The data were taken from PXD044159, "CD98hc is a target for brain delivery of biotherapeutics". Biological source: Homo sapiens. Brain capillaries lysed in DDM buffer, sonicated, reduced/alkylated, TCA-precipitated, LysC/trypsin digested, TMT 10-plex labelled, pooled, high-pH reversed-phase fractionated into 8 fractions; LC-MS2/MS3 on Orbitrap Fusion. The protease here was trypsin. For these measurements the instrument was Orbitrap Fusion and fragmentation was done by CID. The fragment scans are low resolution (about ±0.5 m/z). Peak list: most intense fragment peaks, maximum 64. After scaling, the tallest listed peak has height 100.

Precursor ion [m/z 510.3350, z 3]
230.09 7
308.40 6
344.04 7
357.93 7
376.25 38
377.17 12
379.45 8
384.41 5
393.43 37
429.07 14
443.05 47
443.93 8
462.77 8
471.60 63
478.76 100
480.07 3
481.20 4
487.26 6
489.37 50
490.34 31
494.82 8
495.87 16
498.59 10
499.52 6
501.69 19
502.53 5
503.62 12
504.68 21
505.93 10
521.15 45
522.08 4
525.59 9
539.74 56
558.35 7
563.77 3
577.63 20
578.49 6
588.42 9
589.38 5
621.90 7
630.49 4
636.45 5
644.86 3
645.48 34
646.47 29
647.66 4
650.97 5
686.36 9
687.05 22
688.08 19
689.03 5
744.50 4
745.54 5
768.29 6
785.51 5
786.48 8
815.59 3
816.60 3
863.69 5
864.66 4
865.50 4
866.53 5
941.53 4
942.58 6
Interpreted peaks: y1 376.25, y2 489.37, y3 588.42, y4 645.48, y5 744.50, y6 815.59, b5 785.51, b5 2+ 393.43, b6 2+ 443.05, b7 941.53, b7 2+ 471.60, b8 2+ 521.15, b9 2+ 577.63, a4 686.36, b7-NH3 2+ or b7-H2O 2+ 462.77, parent-H2O 3+ 504.68, y1 13C 377.17
Match: [+229.1629]-RQTVAVGVIK[+229.1629]
Estimated probability: 99%
Molecular formula: C63[13C]8H127N17[15N]2O17; Precursor mass error: -2.3 ppm; Intensity explained: 44%; Cleavages seen: 6 of 9; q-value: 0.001; Neutral mass: 1527.983 Da; Order not shown by the fragments: R1-V4